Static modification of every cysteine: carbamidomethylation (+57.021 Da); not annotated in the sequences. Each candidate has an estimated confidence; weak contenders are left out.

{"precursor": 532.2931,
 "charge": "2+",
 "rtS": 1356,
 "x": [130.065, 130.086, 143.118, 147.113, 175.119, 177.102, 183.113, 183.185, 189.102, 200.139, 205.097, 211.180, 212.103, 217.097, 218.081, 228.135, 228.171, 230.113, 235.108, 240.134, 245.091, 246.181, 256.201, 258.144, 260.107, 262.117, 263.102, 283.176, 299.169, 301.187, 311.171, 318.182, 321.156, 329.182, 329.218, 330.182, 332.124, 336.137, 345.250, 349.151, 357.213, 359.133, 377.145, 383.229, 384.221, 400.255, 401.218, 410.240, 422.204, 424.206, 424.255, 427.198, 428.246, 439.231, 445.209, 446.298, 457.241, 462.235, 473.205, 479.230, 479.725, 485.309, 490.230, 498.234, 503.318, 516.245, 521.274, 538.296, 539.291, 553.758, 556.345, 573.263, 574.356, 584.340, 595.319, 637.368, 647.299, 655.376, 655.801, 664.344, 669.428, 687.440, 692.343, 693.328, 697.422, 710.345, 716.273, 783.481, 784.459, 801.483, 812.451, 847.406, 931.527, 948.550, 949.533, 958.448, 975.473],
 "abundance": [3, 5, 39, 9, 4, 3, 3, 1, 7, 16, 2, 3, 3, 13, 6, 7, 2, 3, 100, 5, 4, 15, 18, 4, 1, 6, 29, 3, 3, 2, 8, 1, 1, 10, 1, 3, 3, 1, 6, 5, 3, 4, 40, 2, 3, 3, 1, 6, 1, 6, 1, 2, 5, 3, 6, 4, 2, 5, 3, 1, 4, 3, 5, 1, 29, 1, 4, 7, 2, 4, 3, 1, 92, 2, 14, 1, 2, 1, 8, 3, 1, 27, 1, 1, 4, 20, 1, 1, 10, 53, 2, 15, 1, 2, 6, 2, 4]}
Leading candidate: N[+0.9840]FNIAGTVVK
Confidence: 98%
Other possibilities: none found
Precursor mass error: +0.6 ppm; Intensity explained: 64%; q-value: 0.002; From protein: ADAMTS-like protein 2 (Adamtsl2, Q7TSK7); Location: 276-285
Assignments:
- 130.086: y1-NH3
- 147.113: y1
- 200.139: internal NI-CO
- 212.103: internal AGT-H2O
- 228.135: internal NI
- 228.171: y2-H2O
- 230.113: internal AGT
- 235.108: a2
- 240.134: internal GTV-H2O
- 245.091: b2-H2O
- 246.181: y2
- 258.144: internal GTV
- 262.117: internal FN
- 263.102: b2
- 299.169: internal NIA
- 329.182: internal AGTV
- 345.250: y3
- 349.151: a3
- 357.213: internal GTVV
- 359.133: b3-H2O
- 377.145: b3
- 446.298: y4
- 462.235: a4
- 473.205: b4-NH3
- 485.309: y5-H2O
- 490.230: b4
- 503.318: y5
- 556.345: y6-H2O
- 574.356: y6
- 669.428: y7-H2O
- 687.440: y7
- 784.459: y8-NH3
- 801.483: y8
- 931.527: y9-NH3
- 948.550: y9

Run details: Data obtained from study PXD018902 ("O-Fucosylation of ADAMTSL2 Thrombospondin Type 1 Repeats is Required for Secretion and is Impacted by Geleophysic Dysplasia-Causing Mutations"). This sample is of Mus musculus origin. Protease for the digest: trypsin. Data were collected with HCD fragmentation on Q Exactive.